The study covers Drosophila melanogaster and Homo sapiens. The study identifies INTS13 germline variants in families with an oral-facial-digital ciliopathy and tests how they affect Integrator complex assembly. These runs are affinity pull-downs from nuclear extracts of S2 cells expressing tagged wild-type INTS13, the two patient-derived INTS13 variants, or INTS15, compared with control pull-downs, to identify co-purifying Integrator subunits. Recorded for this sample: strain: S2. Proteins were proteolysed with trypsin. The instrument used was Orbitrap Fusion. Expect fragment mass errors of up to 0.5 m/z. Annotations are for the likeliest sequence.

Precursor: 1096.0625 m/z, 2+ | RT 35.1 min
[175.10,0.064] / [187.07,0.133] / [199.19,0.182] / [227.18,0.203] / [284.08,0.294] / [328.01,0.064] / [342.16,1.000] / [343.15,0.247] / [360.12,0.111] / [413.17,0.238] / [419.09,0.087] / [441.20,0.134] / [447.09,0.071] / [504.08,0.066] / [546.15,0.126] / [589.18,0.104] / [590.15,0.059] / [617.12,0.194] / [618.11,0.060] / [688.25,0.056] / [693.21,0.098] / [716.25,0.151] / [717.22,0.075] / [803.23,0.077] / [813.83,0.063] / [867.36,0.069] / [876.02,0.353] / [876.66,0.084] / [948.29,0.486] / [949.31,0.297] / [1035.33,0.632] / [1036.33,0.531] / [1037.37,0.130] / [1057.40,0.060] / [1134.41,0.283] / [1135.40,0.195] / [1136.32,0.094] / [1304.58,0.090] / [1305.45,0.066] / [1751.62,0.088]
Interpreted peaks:
  175.10 y_1
  360.12 y_3
  546.15 y_4
  693.21 y_5
  948.29 y_8
  1035.33 y_9
  1134.41 y_10
  1304.58 y_12
  876.02 y_16^2
  227.18 b_2
  342.16 b_3
  441.20 b_4
  1057.40 b_10
  199.19 a_2
  413.17 a_4
  949.31 y_8 M+1
  1036.33 y_9 M+1
  1135.40 y_10 M+1
  1305.45 y_12 M+1
Top hit: LLDVPADYGLVSPSAFWGQR
Confidence: 0.99
Elemental formula: C102H151N25O29; Error: -0.2 ppm; Matched intensity: 69%; Measured neutral mass: 2190.110 Da